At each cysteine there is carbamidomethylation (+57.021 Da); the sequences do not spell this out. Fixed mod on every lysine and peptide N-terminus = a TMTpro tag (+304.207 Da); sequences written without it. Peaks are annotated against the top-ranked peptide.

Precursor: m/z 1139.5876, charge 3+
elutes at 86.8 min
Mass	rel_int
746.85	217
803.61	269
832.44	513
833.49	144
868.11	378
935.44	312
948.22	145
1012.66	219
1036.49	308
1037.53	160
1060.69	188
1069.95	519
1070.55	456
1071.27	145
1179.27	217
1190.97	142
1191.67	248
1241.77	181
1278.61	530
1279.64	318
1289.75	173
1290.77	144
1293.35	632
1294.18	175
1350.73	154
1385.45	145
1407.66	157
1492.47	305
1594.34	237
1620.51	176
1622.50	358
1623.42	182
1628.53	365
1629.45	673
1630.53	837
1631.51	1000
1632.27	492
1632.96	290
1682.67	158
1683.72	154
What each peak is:
m/z 746.85: b8^2
m/z 803.61: b9^2
m/z 832.44: b5
m/z 833.49: b5 M+1
m/z 868.11: b10^2
m/z 935.44: y8
m/z 948.22: b11^2
m/z 1012.66: b12^2
m/z 1036.49: y9
m/z 1037.53: y9 M+1
m/z 1060.69: b7
m/z 1069.95: b13^2
m/z 1179.27: y17^2
m/z 1190.97: b15^2
m/z 1241.77: b16^2
m/z 1278.61: y11
m/z 1279.64: y11 M+1
m/z 1293.35: y19^2
m/z 1350.73: y20^2
m/z 1385.45: b19^2
m/z 1407.66: y21^2
m/z 1492.47: y23^2
m/z 1682.67: y14
m/z 1683.72: y14 M+1
Interpretation: EGLLDVEKLECEDELTGTEISCLR
Reliability: 0.99
Mods: only the fixed ones | Calculated mass: 3415.7348 Da | Explained intensity: 52% | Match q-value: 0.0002 | Species: Homo sapiens | Precursor neutral mass: 3415.741 Da | Stretches of unproven order: G2-L3, V6-E7, E14-L15, G17-E19, I20-R24

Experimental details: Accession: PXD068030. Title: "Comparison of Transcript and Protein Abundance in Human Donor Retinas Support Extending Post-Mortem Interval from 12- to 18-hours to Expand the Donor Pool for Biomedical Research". Sample origin: Homo sapiens. Experimental condition: material: retina (macular punch inferior to fovea); mixed in multiplex: post-mortem interval 12 h and 18 h, 7 donors; fraction: high pH fraction 21% acetonitrile. Cleavage enzyme: trypsin. Acquired on Orbitrap Eclipse with CID. Fragment m/z values are accurate only to about 0.5.